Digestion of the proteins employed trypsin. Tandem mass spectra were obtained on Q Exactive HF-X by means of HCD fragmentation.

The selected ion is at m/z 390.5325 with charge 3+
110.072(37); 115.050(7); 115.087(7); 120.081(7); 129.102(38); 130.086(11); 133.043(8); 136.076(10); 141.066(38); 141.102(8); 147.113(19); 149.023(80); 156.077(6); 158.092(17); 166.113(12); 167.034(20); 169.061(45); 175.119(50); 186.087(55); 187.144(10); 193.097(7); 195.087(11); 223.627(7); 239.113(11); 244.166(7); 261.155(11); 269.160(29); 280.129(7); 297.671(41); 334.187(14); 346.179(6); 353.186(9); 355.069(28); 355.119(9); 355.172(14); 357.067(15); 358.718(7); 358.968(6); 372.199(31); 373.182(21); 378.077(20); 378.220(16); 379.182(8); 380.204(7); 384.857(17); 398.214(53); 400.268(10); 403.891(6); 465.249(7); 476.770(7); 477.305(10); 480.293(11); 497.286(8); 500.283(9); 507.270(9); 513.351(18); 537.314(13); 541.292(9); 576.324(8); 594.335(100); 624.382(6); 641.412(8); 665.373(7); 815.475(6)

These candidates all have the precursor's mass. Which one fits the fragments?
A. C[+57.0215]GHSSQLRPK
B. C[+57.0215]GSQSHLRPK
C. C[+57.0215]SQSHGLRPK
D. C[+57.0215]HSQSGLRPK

Which one? A, C[+57.0215]GHSSQLRPK.

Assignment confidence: 0.99
Ion assignments:
imm. H: 110.072
y1-H2O: 129.102
y1-NH3: 130.086
a1: 133.043
y1: 147.113
b3-H2O^2+: 169.061
y2: 244.166
b3: 355.119
precursor-NH3^3+: 384.857
y3: 400.268
y8^2+: 476.770
y4: 513.351
y5-NH3: 624.382
y5: 641.412
y7: 815.475